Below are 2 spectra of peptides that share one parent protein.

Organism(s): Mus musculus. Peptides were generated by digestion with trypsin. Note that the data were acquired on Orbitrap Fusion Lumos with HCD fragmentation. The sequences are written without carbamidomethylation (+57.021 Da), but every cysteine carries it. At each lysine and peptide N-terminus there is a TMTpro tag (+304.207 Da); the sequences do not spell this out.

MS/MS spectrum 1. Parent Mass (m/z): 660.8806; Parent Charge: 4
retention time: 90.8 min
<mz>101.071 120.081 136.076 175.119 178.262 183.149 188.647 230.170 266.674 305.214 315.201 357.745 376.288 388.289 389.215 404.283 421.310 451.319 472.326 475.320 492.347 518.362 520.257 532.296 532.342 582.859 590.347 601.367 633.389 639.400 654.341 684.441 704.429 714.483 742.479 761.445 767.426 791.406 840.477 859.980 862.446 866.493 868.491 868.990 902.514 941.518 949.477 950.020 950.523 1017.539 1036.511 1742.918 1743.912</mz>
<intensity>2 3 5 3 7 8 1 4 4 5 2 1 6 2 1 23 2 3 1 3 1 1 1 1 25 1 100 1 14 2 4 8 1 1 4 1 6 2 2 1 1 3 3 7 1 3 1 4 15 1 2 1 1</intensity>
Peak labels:
y1 +R	175.119
y4 +LIA	472.326
y5 +E	601.367
y7++ +MK	582.859
y8++ +I	639.400
y13++	868.491
y14++ +Y	950.020
b1 +V	404.283
b2 +Q	532.342
b4 +PI	742.479
y13-NH3++	859.980
a1	376.288
a4	714.483
immonium Q	101.071
immonium Y	136.076
tag ion	305.214
Possible sequences:
1. VQPIYGGTNEIMKELIAR (prob. 99%)

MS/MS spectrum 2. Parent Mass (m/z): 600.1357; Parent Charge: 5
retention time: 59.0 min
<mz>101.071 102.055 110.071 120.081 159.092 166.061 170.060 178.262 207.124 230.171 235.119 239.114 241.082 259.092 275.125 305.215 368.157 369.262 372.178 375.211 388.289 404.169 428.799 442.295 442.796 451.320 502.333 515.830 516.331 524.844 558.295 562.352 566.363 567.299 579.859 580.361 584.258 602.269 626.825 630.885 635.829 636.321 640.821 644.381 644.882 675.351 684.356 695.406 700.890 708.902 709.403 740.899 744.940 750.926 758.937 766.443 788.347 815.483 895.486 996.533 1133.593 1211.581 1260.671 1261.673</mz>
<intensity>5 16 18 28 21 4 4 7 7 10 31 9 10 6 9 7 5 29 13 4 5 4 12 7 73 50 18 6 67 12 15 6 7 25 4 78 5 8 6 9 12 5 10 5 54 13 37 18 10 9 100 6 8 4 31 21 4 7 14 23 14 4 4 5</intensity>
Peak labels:
y1 +K	451.320
y2 +E	580.361
y3 +W	766.443
y4 +E	895.486
y5 +T	996.533
y6 +H	1133.593
y6++	567.299
y7++ +H	635.829
y8++ +P	684.356
y9++ +I	740.899
b1++ +K	369.262
b2++ +F	442.796
b3++ +F	516.331
b5++ +QE	644.882
b6++ +E	709.403
b7++ +V	758.937
b8++ +I	815.483
y2-H2O	562.352
y3-NH3++	375.211
y6-H2O++	558.295
y7-H2O++	626.825
y8-H2O++	675.351
b6-NH3++	700.890
int. PH-CO	207.124
int. PH	235.119
int. HT	239.114
int. EE-H2O	241.082
int. EE	259.092
int. HH	275.125
int. HTE	368.157
int. PHH	372.178
int. PHHTE	602.269
int. PHHTEW	788.347
immonium Q	101.071
immonium E	102.055
immonium H	110.071
immonium F	120.081
immonium W	159.092
tag ion	305.215
Possible sequences:
1. KFFQEEVIPHHTEWEK (prob. 99%)

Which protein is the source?
Long-chain specific acyl-CoA dehydrogenase, mitochondrial (Acadl, P51174).

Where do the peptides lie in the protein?
KFFQEEVIPHHTEWEK (66-81), VQPIYGGTNEIMKELIAR (407-424).

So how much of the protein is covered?
The protein has 430 residues and they cover 34 of them (8%).